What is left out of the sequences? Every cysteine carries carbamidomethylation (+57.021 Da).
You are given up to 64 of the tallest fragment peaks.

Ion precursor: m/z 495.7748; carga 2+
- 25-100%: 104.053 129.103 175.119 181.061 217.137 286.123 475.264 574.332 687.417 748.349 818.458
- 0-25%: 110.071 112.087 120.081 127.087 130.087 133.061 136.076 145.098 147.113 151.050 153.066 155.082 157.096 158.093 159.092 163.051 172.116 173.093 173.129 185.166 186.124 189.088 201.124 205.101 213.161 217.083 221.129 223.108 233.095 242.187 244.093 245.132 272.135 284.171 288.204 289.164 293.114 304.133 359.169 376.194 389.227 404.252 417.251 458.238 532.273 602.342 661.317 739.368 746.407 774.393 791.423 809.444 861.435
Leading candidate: ATMIVVSNR
Chance of being right: 99%
Precursor mass error: +2.3 ppm | Matched intensity: 47% | Bond coverage: 7 of 8 | Protein match: Trehalose-6-phosphate synthase (A0A8R2AHW0) | Residues: 21-29 | Neutral mass: 989.535 Da | Order not fixed by the main ion series: A1-T2
Annotated peaks:
Imm-M: 104.053
Imm-R-NH3: 112.087
a2: 145.098
b2-H2O: 155.082
y1-NH3: 158.093
b2: 173.093
y1: 175.119
int. IV-CO: 185.166
int. TM-CO: 205.101
int. IV: 213.161
int. TM: 233.095
y2-NH3: 272.135
b3-H2O: 286.123
y2: 289.164
b3: 304.133
y3-NH3: 359.169
y3: 376.194
y4-NH3: 458.238
y4: 475.264
y5: 574.332
y6: 687.417
y7: 818.458
Apparently also in the isolation window: MLSEDELR/2 at m/z 496.74, with b2 245.132, y2 288.204, y4 532.273, y5 661.317, y6 748.349, y7 861.435

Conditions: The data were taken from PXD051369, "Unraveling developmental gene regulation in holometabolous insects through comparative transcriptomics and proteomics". The sample analysed here came from Bombyx mori. Proteins were subjected to digestion with trypsin. Acquisition: HCD on Orbitrap Exploris 480.